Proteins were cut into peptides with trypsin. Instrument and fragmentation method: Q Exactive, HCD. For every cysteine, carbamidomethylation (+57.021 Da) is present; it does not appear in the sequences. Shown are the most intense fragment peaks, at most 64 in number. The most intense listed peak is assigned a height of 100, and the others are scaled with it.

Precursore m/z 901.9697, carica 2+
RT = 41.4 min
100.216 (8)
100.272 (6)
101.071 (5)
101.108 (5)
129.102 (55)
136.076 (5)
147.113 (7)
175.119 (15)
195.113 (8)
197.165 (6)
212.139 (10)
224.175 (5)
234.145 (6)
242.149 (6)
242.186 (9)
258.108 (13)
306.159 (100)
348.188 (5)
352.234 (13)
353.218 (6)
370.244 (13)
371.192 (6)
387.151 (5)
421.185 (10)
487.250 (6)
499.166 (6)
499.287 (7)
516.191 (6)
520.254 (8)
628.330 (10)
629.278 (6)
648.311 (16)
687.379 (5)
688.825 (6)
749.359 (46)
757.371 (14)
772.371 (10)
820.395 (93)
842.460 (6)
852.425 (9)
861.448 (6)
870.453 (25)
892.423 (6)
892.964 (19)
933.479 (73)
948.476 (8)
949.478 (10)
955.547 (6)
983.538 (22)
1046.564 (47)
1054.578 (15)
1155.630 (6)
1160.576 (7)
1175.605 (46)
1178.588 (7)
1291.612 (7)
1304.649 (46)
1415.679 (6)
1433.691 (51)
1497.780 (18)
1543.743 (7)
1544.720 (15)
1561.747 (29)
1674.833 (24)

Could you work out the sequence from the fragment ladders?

With m/z 901.9697 and charge 2+, the precursor has a neutral mass of 1801.925 Da.

y series, C-terminal residue first, counted from water plus a proton (19.018):
y1 175.119: +156.101 = R
y2 306.159: +131.040 = M
y3 421.185: +115.026 = D
y4 520.254: +99.069 = V
y5 648.311: +128.057 = Q
y6 749.359: +101.048 = T
y7 820.395: +71.036 = A
y8 933.479: +113.084 = L/I
y9 1046.564: +113.085 = L/I
y10 1175.605: +129.041 = E
y11 1304.649: +129.044 = E
y12 1433.691: +129.042 = E
y13 1561.747: +128.056 = Q
y14 1674.833: +113.086 = L/I
Intact peptide (MH+) less the final y ion: 128.10 = K

Reading the b ions from the N-terminus, with a proton (1.007) as the start:
b2 242.186: +241.179 = tentatively K + L/I, order unknown
b3 370.244: +128.058 = Q
b4 499.287: +129.043 = E
b5 628.330: +129.043 = E
b6 757.371: +129.041 = E
b7 870.453: +113.082 = L/I
b8 983.538: +113.085 = L/I
b9 1054.578: +71.040 = A
b10 1155.630: +101.052 = T
b? 1497.780: +342.150 = a gap, not read here
Whole peptide (MH+, less water) minus the last b ion: 287.14 = tentatively M + R, or T + W, order unknown

Spectrum assigned to KLQEEELLATQVDMR (calc. 1801.924 Da). These steps cannot tell L from I.

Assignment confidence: 0.99
Explained peaks: y1 = 175.119 | y2 = 306.159 | y3 = 421.185 | y4 = 520.254 | y5 = 648.311 | y6 = 749.359 | y7 = 820.395 | y8 = 933.479 | y9 = 1046.564 | y10 = 1175.605 | y11 = 1304.649 | y12 = 1433.691 | y13 = 1561.747 | y14 = 1674.833 | b2 = 242.186 | b3 = 370.244 | b4 = 499.287 | b5 = 628.330 | b6 = 757.371 | b7 = 870.453 | b8 = 983.538 | b9 = 1054.578 | b10 = 1155.630 | b13 = 1497.780 | y12-18 = 1415.679 | y13-18 = 1543.743 | y13-17 = 1544.720 | y13-18^2 = 772.371 | b2-18 = 224.175 | b3-18 = 352.234 | b3-17 = 353.218 | a1 = 101.108 | a7 = 842.460 | a8 = 955.547 | p-18^2 = 892.964 | int(LQ) = 242.149 | int(QE) = 258.108 | int(LQE) = 371.192 | int(QEE) = 387.151 | int(QEEE) = 516.191 | Imm-Q = 101.071